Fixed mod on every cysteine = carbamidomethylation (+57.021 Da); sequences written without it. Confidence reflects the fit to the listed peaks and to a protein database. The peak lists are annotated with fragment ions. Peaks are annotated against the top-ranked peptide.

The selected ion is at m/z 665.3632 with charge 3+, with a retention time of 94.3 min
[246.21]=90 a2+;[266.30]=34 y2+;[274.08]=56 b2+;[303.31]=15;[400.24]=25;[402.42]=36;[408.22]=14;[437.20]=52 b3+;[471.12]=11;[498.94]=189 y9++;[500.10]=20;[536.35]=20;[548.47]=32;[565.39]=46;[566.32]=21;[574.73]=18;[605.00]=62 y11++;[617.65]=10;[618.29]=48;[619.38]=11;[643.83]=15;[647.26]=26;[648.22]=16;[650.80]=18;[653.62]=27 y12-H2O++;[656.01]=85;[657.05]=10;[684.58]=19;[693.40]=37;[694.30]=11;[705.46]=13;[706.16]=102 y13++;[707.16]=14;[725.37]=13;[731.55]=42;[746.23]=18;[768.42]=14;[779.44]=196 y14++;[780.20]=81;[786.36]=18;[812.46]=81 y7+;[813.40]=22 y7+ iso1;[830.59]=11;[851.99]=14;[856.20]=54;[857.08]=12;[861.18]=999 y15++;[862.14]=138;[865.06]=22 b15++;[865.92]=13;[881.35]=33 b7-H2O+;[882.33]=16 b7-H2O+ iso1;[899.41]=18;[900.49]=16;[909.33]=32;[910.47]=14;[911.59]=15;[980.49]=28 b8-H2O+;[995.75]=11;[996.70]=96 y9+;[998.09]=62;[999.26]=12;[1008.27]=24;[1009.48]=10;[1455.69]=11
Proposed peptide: CIYFSDIVPSK(+6.02)PLSDLK(+6.02)
Estimated probability: 98%
Other contenders: none found
Formula: C79[13C]12H144N20O27S; Monoisotopic mass: 1993.0633 Da; Precursor mass error: +2.2 ppm; Bond coverage: 7 of 16; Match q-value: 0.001; Protein match: Alpha-1,2-mannosyltransferase MNN5 (MNN5, P46982); Location: 206-222; Residues whose order the peaks leave open: C1-I2, S5-D6, I7-V8, P9-S10, K11-D15, L16-K17

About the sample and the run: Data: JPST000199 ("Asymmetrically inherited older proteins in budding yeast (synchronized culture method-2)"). Sample species: Saccharomyces cerevisiae. Sample details: run type: fraction series; material: daughter cells; time: one synchronized cell cycle from virgin G1 cells; fraction: 9. Proteolysis: trypsin. Acquisition was done on LTQ Orbitrap. Fragment masses are of low resolution, good to about 0.5 m/z.